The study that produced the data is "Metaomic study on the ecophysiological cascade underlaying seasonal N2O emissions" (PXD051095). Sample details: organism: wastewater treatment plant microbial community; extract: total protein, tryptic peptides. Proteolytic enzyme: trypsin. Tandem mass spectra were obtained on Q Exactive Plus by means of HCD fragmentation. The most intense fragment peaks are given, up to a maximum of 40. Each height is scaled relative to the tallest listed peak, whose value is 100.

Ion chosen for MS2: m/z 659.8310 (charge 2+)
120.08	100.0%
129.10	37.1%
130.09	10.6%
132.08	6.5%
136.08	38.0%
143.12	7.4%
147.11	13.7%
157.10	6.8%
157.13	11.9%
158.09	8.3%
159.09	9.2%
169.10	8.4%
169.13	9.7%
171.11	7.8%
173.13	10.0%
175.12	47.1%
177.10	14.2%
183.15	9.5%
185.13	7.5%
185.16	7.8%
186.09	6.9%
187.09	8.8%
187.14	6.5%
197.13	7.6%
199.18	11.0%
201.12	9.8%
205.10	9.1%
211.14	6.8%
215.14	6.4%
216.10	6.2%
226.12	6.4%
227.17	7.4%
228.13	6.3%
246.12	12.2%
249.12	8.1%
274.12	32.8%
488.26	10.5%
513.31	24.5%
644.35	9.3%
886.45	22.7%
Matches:
1. VGFEGGQMPLQR, probability 0.85
PTMs: none | Calculated mass: 1317.6500 Da | Precursor error: -1.9 ppm | Backbone bonds with an ion: 5 of 11 | Observed mass: 1317.647 Da | Residues whose order the peaks leave open: V1-G2, F3-E4, G5-Q7, P9-Q11
Fragment assignments: y(1) at 175.12 | y(4) at 513.31 | y(5) at 644.35 | y(8) at 886.45 | b(2) at 157.10 | y(1)-NH3 at 158.09 | a(2) at 129.10 | int(GF-CO) at 177.10 | int(PL-CO) at 183.15 | int(GQ) at 186.09 | int(GF) at 205.10 | int(PL) at 211.14 | Imm-F at 120.08